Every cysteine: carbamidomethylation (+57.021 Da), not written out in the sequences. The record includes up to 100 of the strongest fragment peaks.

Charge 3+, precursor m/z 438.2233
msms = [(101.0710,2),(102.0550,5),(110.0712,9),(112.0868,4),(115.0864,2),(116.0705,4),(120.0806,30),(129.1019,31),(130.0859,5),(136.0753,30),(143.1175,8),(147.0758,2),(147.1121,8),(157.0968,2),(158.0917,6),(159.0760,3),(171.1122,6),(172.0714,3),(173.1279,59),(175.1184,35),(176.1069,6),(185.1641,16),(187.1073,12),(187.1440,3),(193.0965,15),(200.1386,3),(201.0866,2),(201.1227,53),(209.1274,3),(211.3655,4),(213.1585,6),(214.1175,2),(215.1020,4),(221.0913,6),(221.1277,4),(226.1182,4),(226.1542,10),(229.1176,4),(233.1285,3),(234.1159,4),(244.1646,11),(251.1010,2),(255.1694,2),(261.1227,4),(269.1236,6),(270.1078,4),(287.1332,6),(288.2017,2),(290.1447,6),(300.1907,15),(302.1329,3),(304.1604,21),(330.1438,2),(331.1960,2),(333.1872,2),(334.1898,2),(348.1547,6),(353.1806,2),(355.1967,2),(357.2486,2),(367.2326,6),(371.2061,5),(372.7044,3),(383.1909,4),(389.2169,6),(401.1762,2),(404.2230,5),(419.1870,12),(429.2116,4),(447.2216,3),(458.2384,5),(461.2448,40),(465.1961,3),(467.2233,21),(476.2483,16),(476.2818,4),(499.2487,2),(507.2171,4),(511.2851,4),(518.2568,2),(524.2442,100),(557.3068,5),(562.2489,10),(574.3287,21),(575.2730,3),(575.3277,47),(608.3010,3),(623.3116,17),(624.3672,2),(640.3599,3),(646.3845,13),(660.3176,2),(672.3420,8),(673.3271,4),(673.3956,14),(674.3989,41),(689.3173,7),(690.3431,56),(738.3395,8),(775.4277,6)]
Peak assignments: Imm-E (102.0550) | Imm-R-NH3 (112.0868) | Imm-Y (136.0753) | y1-NH3 (158.0917) | y1 (175.1184) | b2-NH3 (209.1274) | b2 (226.1542) | y3^2 (234.1159) | y2-NH3 (287.1332) | internal SVD (302.1329) | y2 (304.1604) | internal PYS-H2O (330.1438) | internal PYS (348.1547) | b3-H2O (371.2061) | b3 (389.2169) | internal PYSV (447.2216) | b4-H2O (458.2384) | internal YSVD (465.1961) | y3 (467.2233) | b4 (476.2483) | y4-NH3 (507.2171) | y4 (524.2442) | b5-H2O (557.3068) | internal PYSVD (562.2489) | y5 (623.3116) | b6 (690.3431) | y6 (738.3395)
Top hit: KPYSVDVGYER (very strong)
Modifications: none
Monoisotopic mass: 1311.6459 Da
Share of listed intensity explained: 38%
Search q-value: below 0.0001
Source protein: Actin-related protein 3 (LOC116306201, A0A6P8J1Y2)
Measured neutral mass: 1311.648 Da
Order not shown by the fragments: K1-P2

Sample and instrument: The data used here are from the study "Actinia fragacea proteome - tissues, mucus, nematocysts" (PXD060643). The sample material stems from Actinia fragacea. Sample conditions: material: nematocysts; extract: SDT buffer protein extract, trypsin digest. The protease here was trypsin. For these measurements the instrument was Q Exactive HF.